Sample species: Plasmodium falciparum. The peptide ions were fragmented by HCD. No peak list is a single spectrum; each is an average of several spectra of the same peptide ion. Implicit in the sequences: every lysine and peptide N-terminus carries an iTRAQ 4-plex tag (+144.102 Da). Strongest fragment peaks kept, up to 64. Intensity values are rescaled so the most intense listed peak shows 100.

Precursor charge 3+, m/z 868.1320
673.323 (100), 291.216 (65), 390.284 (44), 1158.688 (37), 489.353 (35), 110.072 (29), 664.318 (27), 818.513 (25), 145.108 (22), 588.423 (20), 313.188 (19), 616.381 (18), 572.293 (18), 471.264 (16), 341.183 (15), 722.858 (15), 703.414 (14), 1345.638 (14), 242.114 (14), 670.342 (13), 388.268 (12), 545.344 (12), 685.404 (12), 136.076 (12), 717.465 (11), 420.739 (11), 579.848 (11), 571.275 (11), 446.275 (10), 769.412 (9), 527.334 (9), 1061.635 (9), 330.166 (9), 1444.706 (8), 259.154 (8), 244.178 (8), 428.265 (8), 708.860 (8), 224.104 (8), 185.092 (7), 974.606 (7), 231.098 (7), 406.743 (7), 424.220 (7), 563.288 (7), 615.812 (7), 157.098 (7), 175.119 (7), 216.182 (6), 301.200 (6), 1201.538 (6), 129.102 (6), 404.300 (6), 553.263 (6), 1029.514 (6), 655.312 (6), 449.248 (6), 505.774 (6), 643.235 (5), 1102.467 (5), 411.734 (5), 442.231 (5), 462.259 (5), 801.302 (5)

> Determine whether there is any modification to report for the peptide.
None to report.

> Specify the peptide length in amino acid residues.
23 amino acid residues.

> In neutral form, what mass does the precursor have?
2601.374 Da, which is the difference m/z − 1.00728 multiplied by 3.

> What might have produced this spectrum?
VTTVASHTSDSDVPSGVTEVVVK
Conf.: 0.99

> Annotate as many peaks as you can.
110.072 -> Imm-H; 129.102 -> int(GV-CO); 145.108 -> cleaved tag; 157.098 -> int(GV); 185.092 -> int(PS); 216.182 -> a1; 224.104 -> int(PSG-H2O); 231.098 -> int(TE); 242.114 -> int(PSG); 244.178 -> b1; 291.216 -> y1; 330.166 -> int(VTE); 341.183 -> int(VPSG); 390.284 -> y2; 411.734 -> b7-H2O++; 420.739 -> b7++; 428.265 -> b3-H2O; 442.231 -> int(PSGVT); 446.275 -> b3; 462.259 -> b8-H2O++; 471.264 -> b8++; 489.353 -> y3; 505.774 -> b9-H2O++; 527.334 -> b4-H2O; 545.344 -> b4; 563.288 -> b10-H2O++; 571.275 -> int(PSGVTE); 572.293 -> b10++; 579.848 -> y10++; 588.423 -> y4; 615.812 -> b11++; 616.381 -> b5; 664.318 -> b12-H2O++; 673.323 -> b12++; 685.404 -> b6-H2O; 703.414 -> b6; 717.465 -> y5; 722.858 -> b13++; 818.513 -> y6; 974.606 -> y8; 1061.635 -> y9; 1158.688 -> y10; 1345.638 -> b12; 1444.706 -> b13

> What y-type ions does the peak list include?
y1, y2, y3, y4, y5, y6, y8, y9 and y10.

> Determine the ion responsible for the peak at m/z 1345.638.
The m/z 1345.638 peak is b12, meaning the first 12 residues (VTTVASHTSDSD), charge 1+.